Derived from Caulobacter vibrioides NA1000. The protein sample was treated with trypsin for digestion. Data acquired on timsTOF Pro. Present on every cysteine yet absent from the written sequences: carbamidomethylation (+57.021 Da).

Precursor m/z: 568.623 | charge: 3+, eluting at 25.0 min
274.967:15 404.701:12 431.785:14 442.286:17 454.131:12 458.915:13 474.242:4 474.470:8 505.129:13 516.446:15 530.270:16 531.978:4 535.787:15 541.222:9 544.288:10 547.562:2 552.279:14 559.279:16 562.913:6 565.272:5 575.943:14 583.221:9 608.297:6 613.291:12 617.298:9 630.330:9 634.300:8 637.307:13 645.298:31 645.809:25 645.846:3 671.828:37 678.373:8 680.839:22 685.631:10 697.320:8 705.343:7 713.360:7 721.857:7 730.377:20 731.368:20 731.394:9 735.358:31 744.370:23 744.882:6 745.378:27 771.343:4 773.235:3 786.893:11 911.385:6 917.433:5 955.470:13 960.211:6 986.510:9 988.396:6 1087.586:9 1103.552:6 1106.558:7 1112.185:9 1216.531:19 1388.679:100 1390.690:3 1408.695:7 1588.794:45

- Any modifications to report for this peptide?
  No reportable modification.

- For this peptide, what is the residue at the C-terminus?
  P, proline.

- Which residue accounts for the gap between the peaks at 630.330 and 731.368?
  Gap of 101.038 observed, consistent with residue mass 101.048 for threonine (T).

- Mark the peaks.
  544.288  y5
630.330  b5
731.368  b6
1103.552  b9
552.279  b9++
645.298  b11++
1388.679  b12
744.370  b13++
1588.794  b14
955.470  y9-H2O
613.291  b5-NH3
713.360  b6-H2O
735.358  b13-H2O++

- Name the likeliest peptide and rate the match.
    KPEQFTKEDGEVVTP: near certain, 99%

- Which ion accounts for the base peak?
  It is b12 at m/z 1388.679: the first 12 residues (KPEQFTKEDGEV), charge 1+.

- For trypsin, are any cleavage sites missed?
  Yes: after K7 (1 in all).

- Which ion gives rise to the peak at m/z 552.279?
  m/z 552.279 is assigned as b9++, that is, the first 9 residues (KPEQFTKED), charge 2+.

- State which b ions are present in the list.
  b5, b6, b9, b11, b12, b13 and b14.